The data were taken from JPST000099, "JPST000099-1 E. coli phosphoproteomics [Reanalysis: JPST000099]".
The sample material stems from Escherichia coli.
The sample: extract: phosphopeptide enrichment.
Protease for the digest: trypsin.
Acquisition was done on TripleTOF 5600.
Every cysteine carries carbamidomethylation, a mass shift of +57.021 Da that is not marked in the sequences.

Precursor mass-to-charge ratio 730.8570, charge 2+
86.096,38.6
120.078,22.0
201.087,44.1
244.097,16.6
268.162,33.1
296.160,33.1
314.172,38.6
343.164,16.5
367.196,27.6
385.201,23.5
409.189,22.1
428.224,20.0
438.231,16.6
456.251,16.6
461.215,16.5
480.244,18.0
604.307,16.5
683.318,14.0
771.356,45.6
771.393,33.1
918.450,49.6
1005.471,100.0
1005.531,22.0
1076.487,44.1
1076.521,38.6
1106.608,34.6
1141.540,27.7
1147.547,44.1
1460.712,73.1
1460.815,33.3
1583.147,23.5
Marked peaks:
* 480.244 = y4
* 771.356 = y7 +GSF
* 918.450 = y8 +F
* 1005.471 = y9 +S
* 1076.521 = y10 +A
* 1147.547 = y11 +A
* 201.087 = b2 +EA
* 314.172 = b3 +I
* 385.201 = b4 +A
* 456.251 = b5 +A
* 296.160 = b3-H2O
* 367.196 = b4-H2O
* 438.231 = b5-H2O
* 1460.712 = parent
* 86.096 = imm(L/I)
* 120.078 = imm(F)
Likeliest peptide: EAIAASFGSFADFK
Confidence: secure
Not ruled out: none found
PTMs: none; Theoretical neutral mass: 1459.6983 Da; Error: +0.8 ppm; Species: Escherichia coli; Neutral mass: 1459.699 Da